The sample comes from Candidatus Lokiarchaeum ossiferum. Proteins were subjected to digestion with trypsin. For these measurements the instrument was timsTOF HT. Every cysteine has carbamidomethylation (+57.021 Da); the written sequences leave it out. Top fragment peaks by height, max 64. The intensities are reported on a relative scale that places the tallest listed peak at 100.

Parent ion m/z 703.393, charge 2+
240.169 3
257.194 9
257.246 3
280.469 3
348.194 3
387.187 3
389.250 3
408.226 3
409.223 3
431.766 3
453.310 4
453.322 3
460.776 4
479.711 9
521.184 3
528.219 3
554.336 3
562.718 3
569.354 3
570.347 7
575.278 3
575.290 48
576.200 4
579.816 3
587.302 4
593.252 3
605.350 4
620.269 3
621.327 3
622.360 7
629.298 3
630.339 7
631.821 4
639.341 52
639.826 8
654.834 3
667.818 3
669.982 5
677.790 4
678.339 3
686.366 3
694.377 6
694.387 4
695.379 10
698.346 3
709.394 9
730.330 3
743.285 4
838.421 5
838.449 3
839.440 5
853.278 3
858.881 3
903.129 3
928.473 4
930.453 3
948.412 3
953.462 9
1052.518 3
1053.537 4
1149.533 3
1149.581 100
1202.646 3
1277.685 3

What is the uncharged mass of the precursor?
Computed: 1404.771 Da. Method: (m/z − 1.00728) × 2.

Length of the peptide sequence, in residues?
Residues: 13.

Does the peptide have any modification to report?
No reportable modification.

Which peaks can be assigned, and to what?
{"y4": 408.226, "y6": 622.360, "y7": 709.394, "y8": 838.421, "y9": 953.462, "y10": 1052.518, "y11": 1149.581, "y11++": 575.290, "y12": 1277.685, "y12++": 639.341, "b2": 257.194, "b4": 453.322, "b11": 1202.646, "b12++": 630.339, "b2-NH3": 240.169, "b12-H2O++": 621.327, "p-H2O++": 694.387}

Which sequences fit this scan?
KKPVDESTLGFGK - almost certain

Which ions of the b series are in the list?
b2, b4, b11 and b12.

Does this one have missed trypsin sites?
The peptide has 1, after K1.

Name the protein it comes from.
Branched-chain-amino-acid aminotransferase (NEF87_001448, A0ABY6HNS4), residues 13 to 25.

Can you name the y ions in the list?
y4, y6, y7, y8, y9, y10, y11 and y12.